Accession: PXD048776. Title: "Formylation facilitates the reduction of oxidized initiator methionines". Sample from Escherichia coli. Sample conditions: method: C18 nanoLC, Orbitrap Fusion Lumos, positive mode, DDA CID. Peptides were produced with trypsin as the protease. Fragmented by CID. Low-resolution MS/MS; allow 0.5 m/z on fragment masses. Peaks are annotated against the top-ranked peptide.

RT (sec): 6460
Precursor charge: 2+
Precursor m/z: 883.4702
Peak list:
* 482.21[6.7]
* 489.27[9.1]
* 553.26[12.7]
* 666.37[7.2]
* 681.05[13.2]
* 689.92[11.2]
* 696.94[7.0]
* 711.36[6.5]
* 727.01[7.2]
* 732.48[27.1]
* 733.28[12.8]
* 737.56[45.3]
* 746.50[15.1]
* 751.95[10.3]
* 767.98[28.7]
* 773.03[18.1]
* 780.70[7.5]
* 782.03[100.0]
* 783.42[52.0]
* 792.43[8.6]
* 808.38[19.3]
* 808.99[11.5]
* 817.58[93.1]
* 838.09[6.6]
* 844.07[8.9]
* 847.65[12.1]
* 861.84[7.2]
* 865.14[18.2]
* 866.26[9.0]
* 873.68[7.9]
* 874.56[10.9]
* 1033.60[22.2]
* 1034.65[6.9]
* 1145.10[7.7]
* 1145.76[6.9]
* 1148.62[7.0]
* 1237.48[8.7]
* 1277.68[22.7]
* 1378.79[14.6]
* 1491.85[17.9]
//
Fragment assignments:
y5	489.27
b10	1033.60
b11 +D	1148.62
b12 +E	1277.68
b13 +T	1378.79
b14 +L	1491.85
b14²⁺	746.50
b15²⁺ +A	782.03
b16²⁺ +A	817.58
b5-H2O	482.21
b7-H2O	666.37
b14-H2O²⁺	737.56
p-H2O²⁺	874.56
b10+i	1034.65
Top hit: VAVTELAHIVDETLAAN 90%
Formula: C77H128N20O27 | Calculated mass: 1764.9258 Da | Matched intensity: 52% | Bond coverage: 7 of 16 | From protein: Beta-ketoacyl-[acyl-carrier-protein] synthase III (fabH, P0A6R2) | Residues: 215-231 | Peptide ends: one end was not made by the enzyme | Order taken from the database: V1-V10